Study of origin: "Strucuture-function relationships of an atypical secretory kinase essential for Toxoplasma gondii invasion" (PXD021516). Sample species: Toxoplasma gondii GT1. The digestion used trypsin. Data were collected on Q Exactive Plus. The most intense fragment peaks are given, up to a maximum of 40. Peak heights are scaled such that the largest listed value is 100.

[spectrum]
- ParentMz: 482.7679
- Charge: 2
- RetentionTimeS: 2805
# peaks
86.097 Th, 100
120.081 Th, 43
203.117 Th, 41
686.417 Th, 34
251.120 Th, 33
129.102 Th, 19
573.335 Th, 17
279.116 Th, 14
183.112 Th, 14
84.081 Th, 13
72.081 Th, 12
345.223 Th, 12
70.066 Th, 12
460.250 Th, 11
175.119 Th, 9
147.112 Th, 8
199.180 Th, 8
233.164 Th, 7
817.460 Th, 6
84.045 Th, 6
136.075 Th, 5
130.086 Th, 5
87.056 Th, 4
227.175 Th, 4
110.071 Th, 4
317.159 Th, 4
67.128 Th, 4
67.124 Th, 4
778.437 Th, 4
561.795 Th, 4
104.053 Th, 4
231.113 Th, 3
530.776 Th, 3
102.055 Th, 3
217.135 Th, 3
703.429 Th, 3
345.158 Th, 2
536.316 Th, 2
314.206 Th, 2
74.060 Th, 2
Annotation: 72.081 [V immonium], 86.097 [L/I immonium], 104.053 [M immonium], 120.081 [F immonium], 175.119 [y_1], 199.180 [int. LL-CO], 227.175 [int. LL], 251.120 [a_2], 279.116 [b_2], 345.223 [y_3], 460.250 [y_4], 573.335 [y_5], 686.417 [y_6], 817.460 [y_7]
Top hit: FMLLDVAR
Conf.: 99%
Precursor error: +0.1 ppm
Intensity explained: 63%
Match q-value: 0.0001
Neutral mass: 963.521 Da
Order taken from the database: V6-A7